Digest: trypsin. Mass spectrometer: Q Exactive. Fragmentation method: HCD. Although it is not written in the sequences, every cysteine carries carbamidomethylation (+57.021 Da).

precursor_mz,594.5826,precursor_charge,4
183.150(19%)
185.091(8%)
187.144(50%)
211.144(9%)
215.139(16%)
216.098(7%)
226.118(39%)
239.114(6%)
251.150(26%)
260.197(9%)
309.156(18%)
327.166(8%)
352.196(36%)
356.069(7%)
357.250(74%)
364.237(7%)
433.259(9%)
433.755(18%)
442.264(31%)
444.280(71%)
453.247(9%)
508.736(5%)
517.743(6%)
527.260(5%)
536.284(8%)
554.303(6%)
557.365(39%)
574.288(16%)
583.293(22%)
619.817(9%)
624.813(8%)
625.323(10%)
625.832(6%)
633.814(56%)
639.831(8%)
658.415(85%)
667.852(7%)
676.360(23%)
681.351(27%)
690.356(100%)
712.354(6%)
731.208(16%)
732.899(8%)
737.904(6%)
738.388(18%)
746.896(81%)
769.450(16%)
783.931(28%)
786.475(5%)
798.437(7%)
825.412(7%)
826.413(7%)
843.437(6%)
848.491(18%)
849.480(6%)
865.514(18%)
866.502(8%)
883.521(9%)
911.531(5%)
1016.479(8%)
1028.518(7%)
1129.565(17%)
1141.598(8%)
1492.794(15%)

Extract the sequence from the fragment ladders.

Precursor record: m/z 594.5826 | charge 4+ | neutral mass 2374.301 Da.

y series from the C-terminal end, starting value H2O + H+ (19.018):
y2 260.197: +241.179 = perhaps K + L/I (order unknown)
y3 357.250: +97.053 = P
y4 444.280: +87.030 = S
y5 557.365: +113.085 = L/I
y6 658.415: +101.050 = T
y7 786.475: +128.060 = Q
y8 883.521: +97.046 = P
From the last y ion to the whole peptide (MH+): 1491.79 = an open gap

b series, read from the N-terminus, starting from a proton (1.007):
b2 215.139: +214.132 = perhaps L/I + T (order unknown)
b3 352.196: +137.057 = H
b4 453.247: +101.051 = T
b5 554.303: +101.056 = T
b6 625.323: +71.020 = A
b7 712.354: +87.031 = S
b8 826.413: +114.059 = N
b9 1016.479: +190.066 = W(+3.99)
b10 1129.565: +113.086 = L/I
b(n) 1492.794: +363.229 = an open gap

From these steps alone: (214.132 Da)HTTASNW[Trp->Kynurenin]L(363.229 Da)PQTLSP(241.179 Da). I and L are not distinguished.

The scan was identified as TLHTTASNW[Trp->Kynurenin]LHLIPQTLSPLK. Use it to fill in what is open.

TL accounts for the 214.132 gap (calc. 214.132).
HLI accounts for the 363.229 gap (calc. 363.227).
LK accounts for the 241.179 gap (calc. 241.179).
Calculated mass 2374.301 Da; observed 2374.301 Da.

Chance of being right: 0.90
Interpreted peaks: {"690.36": "b12++", "658.42": "y6", "746.90": "b13++", "357.25": "y3", "444.28": "y4", "633.81": "b11++", "187.14": "a2", "557.37": "y5", "226.12": "internal PQ", "352.20": "b3", "442.26": "y8++", "681.35": "b12-H2O++", "251.15": "internal LH", "183.15": "internal IP-CO", "309.16": "internal PQT-H2O", "865.51": "y8-H2O", "738.39": "b13-NH3++", "433.76": "y8-NH3++", "1129.57": "b10", "215.14": "b2", "769.45": "y7-NH3", "1492.79": "b13", "625.32": "b6", "453.25": "b4", "883.52": "y8", "260.20": "y2", "211.14": "internal IP", "433.26": "y8-H2O++", "536.28": "b5-H2O", "327.17": "internal PQT", "185.09": "internal SP", "866.50": "y8-NH3", "624.81": "b11-H2O++", "1016.48": "b9", "826.41": "b8", "364.24": "internal LHL", "239.11": "internal HT", "554.30": "b5", "737.90": "b13-H2O++", "712.35": "b7", "911.53": "y16++", "508.74": "b9++", "786.48": "y7"}